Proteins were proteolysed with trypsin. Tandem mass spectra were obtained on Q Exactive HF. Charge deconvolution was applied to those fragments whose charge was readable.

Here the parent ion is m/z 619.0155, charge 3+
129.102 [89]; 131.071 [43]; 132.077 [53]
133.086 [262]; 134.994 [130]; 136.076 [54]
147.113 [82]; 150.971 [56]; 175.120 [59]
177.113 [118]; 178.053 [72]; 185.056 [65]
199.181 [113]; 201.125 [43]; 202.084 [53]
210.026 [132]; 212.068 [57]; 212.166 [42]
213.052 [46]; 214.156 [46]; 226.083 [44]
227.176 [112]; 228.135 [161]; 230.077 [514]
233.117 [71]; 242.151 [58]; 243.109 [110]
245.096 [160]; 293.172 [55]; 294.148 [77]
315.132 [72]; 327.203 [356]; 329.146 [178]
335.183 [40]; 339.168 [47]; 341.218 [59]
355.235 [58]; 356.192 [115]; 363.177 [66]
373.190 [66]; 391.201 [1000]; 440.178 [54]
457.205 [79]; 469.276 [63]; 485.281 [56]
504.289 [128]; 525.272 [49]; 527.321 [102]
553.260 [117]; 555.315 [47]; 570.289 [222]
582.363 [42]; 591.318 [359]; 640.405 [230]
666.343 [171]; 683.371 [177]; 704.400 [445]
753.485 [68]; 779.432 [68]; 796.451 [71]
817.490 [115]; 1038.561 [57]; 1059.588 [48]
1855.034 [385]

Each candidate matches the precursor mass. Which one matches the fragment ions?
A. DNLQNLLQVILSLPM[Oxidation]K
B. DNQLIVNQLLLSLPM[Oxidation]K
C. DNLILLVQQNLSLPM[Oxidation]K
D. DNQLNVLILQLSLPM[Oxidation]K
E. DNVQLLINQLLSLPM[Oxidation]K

E.

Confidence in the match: confident
Peak annotations: y1-H2O at 129.102 | y1 at 147.113 | LL-CO internal at 199.181 | LS internal at 201.125 | a2 at 202.084 | b2-H2O at 212.068 | b2-NH3 at 213.052 | QL-CO internal at 214.156 | LL internal at 227.176 | VQ internal at 228.135 | b2 at 230.077 | QL internal at 242.151 | NQ internal at 243.109 | PM[Oxidation] internal at 245.096 | y2 at 294.148 | y3-CH4SO at 327.203 | b3 at 329.146 | VQL internal at 341.218 | QLL internal at 355.235 | INQ internal at 356.192 | y3-H2O at 373.190 | y3 at 391.201 | b4-NH3 at 440.178 | b4 at 457.205 | LINQ internal at 469.276 | y4 at 504.289 | y5-CH4SO at 527.321 | b5-NH3 at 553.260 | b5 at 570.289 | y5 at 591.318 | y6-CH4SO at 640.405 | b6-NH3 at 666.343 | b6 at 683.371 | y6 at 704.400 | y7-CH4SO at 753.485 | b7-NH3 at 779.432 | b7 at 796.451 | y7 at 817.490 | b9 at 1038.561 | y9 at 1059.588 | p at 1855.034